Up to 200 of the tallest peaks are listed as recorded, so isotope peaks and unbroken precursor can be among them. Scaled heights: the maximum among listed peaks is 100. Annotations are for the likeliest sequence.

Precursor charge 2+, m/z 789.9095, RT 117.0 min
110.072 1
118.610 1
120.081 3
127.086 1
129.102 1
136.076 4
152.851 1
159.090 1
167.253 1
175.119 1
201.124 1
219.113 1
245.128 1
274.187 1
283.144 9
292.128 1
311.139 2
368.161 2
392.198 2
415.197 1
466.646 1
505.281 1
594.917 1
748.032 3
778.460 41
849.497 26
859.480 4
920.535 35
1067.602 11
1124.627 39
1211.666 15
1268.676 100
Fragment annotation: y_1 at 175.119; y_2 at 274.187; y_6 at 778.460; y_7 at 849.497; y_8 at 920.535; y_9 at 1067.602; y_10 at 1124.627; y_11 at 1211.666; y_12 at 1268.676; b_2 at 311.139; b_3 at 368.161; a_2 at 283.144; FA internal at 219.113; PF internal at 245.128; FGS internal at 292.128; PFF internal at 392.198; PFFI internal at 505.281; F immonium at 120.081; Y immonium at 136.076
Possible sequences:
  YFGSGFAAPFFIVR 0.99
Chemical formula: C80H107N17O17
Error: +0.9 ppm
Matched intensity: 96%
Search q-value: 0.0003
Precursor neutral mass: 1577.804 Da
Specificity: one end was not made by the enzyme
Stretches of unproven order: Y1-F2, P9-I12

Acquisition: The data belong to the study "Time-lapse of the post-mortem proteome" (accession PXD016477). The sample is from Mus musculus. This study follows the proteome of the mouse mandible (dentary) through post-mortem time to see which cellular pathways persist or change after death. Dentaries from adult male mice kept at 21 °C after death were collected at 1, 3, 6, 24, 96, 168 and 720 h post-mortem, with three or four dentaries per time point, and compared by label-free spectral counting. Conditions of this sample: strain: CBB6F1; material: mandible (dentary); genotype: wild type; treatment: post-mortem at 21 °C; time: 24 h post-mortem. For digestion, trypsin was used. The spectra were recorded on Q Exactive.